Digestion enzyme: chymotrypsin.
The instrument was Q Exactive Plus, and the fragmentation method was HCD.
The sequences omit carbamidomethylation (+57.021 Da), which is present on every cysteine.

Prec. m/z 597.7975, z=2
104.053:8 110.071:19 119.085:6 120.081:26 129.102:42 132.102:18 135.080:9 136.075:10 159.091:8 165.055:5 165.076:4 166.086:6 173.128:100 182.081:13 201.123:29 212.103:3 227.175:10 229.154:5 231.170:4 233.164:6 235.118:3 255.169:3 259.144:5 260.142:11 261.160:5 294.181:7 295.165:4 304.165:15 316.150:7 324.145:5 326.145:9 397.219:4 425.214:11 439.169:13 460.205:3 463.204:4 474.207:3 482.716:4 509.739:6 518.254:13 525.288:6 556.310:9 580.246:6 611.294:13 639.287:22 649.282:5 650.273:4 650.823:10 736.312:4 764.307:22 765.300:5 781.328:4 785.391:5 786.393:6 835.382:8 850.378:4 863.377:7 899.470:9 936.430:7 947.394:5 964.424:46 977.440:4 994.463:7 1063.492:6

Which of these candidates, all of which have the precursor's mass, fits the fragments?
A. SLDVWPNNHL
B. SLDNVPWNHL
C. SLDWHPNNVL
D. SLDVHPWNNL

Answer: C
b and y ions matched: 5 for A, 5 for B, 11 for C and 5 for D.

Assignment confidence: very strong, 99%
Marked peaks: y1 132.102; y2 231.170; y5 556.310; y8 994.463; b2 201.123; b3 316.150; b5 639.287; b7 850.378; b8 964.424; b8^2 482.716; b9 1063.492; y8-NH3 977.440; b8-NH3 947.394; b8-NH3^2 474.207; a2 173.128; a5 611.294; a8 936.430; internal-PN 212.103; internal-HP 235.118; internal-WH 324.145; internal-PNN 326.145; internal-PNNV 425.214; internal-DWH 439.169; internal-HPNN 463.204; H immonium 110.071; W immonium 159.091